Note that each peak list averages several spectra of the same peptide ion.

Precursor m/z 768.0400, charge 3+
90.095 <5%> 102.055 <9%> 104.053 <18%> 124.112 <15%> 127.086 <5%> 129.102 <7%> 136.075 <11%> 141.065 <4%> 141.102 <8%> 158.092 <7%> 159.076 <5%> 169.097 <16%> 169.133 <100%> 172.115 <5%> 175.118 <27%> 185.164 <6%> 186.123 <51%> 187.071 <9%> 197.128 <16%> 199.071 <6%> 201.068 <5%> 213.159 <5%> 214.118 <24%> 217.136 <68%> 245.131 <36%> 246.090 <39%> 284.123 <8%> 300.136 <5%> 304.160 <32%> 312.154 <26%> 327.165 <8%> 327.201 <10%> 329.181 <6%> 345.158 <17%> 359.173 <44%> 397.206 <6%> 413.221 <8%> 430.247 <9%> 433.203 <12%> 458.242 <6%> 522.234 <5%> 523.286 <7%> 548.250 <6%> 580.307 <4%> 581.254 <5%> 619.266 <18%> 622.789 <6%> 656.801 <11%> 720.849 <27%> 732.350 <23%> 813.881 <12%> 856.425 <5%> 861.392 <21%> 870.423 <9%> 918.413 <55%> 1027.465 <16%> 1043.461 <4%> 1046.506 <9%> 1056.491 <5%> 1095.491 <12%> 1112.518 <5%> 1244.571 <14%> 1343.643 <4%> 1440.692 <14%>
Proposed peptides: {"IMNVLGEPVDM[+57.0215]KGEIGEEER": "85%", "another sequence or form": "15%"}
PTMs: carbamidomethylation on M11
Explained intensity: 46%
Bond coverage: 11 of 19
Species: Escherichia coli
Interpreted peaks: 102.055 [imm(E)] | 104.053 [imm(M)] | 158.092 [y1-NH3] | 175.118 [y1] | 217.136 [a2] | 245.131 [b2] | 284.123 [GEP internal] | 304.160 [y2] | 312.154 [PVD internal] | 327.201 [NVL internal] | 345.158 [MNV internal] | 359.173 [b3] | 397.206 [LGEP internal] | 430.247 [a4] | 433.203 [y3] | 458.242 [b4] | 619.266 [y5] | 732.350 [y6] | 861.392 [y7] | 918.413 [y8] | 1046.506 [y9]

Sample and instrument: The sample is from Escherichia coli. Spectra were acquired by HCD fragmentation.